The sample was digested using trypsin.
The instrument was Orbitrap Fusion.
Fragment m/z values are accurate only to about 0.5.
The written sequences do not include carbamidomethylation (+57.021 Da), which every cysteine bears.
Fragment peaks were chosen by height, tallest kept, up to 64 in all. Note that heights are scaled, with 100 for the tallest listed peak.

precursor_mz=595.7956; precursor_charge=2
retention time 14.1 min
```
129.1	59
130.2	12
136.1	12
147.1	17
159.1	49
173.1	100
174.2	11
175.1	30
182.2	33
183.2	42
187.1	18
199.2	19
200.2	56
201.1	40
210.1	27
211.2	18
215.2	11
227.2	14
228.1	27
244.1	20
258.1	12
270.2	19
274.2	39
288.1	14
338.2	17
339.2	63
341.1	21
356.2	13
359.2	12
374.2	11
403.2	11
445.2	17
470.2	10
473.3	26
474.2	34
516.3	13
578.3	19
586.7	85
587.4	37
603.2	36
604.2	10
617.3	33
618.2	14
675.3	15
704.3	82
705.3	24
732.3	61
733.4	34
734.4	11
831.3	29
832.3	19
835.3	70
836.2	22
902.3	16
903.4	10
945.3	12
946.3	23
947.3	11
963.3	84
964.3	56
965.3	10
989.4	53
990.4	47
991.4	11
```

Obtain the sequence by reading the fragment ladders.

The precursor ion (m/z 595.7956, charge 2+) has a neutral mass of 1189.577 Da.

Here is the y series, read from the C-terminus and starting from water plus a proton (19.018):
y1 175.1: +156.1 = R
y2 274.2: +99.1 = V
y3 403.2: +129.0 = E
y4 474.2: +71.0 = A
y5 603.2: +129.0 = E
y6 704.3: +101.1 = T
y7 835.3: +131.0 = M
y8 963.3: +128.0 = K/Q
Beyond the last y ion, up to the whole peptide (MH+): 227.3 = a gap that fits A + R, or K/Q + V, or L/I + N (order open)

From a start of one proton (1.007), the b ions read from the N-terminal end:
b2 228.1: +227.1 = a gap that fits A + R, or K/Q + V, or L/I + N (order open)
b3 356.2: +128.1 = K/Q

These steps get as far as {227.1}(K/Q)MTEAEVR, leaving the gaps open.

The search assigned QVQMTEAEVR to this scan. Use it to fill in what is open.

227.1 Da is QV, whose residues add up to 227.127.
Total: 1189.576 Da calculated, 1189.577 Da from the precursor.

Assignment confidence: confident, 99%
Fragment annotation:
586.7 → precursor-H2O++
963.3 → y8+
704.3 → y6+
835.3 → y7+
339.2 → b3-NH3+
964.3 → y8+ M+1
200.2 → a2+
274.2 → y2+
603.2 → y5+
474.2 → y4+
175.1 → y1+
228.1 → b2+
210.1 → b2-H2O+
705.3 → y6+ M+1
946.3 → y8-NH3+
836.2 → y7+ M+1
338.2 → b3-H2O+
356.2 → b3+
945.3 → y8-H2O+
403.2 → y3+
947.3 → y8-NH3+ M+1
604.2 → y5+ M+1
470.2 → b4-NH3+